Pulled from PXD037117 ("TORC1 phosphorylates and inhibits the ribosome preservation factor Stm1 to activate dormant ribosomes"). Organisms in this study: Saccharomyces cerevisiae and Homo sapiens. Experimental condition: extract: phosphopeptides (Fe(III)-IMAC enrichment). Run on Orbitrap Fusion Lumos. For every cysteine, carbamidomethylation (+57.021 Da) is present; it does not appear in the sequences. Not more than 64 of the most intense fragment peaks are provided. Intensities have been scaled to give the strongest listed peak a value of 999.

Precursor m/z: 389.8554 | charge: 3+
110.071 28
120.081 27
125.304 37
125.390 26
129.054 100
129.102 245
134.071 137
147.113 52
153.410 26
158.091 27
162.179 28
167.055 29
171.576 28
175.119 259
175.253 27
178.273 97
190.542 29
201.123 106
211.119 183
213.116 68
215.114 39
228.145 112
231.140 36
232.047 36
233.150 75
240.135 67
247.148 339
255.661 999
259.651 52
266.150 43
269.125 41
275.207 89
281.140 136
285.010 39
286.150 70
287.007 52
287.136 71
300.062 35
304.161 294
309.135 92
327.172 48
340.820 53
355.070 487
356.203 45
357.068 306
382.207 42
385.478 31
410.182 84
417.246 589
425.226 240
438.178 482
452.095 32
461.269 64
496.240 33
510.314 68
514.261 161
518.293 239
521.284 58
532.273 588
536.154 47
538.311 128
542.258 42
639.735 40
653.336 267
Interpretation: ARQS(+79.97)LDLER (99%)
Mods: phosphorylation on S4
Formula: C44H79N16O19P
Calculated mass: 1166.5445 Da
Error: -0.1 ppm
Intensity explained: 37%
Backbone bonds with an ion: 6 of 8
Neutral mass: 1166.544 Da
Stretches of unproven order: A1-R2, S4-L5
Assigned peaks:
417.25: y3
532.27: y4
304.16: y2
653.34: b6-H3PO4
175.12: y1
425.23: b4-H3PO4
211.12: b2-NH3
514.26: y4-H2O
538.31: b5-H3PO4
228.15: b2
287.14: y2-NH3
286.15: y2-H2O
213.12: b4-H3PO4++
327.17: b6-H3PO4++
356.20: b3
158.09: y1-NH3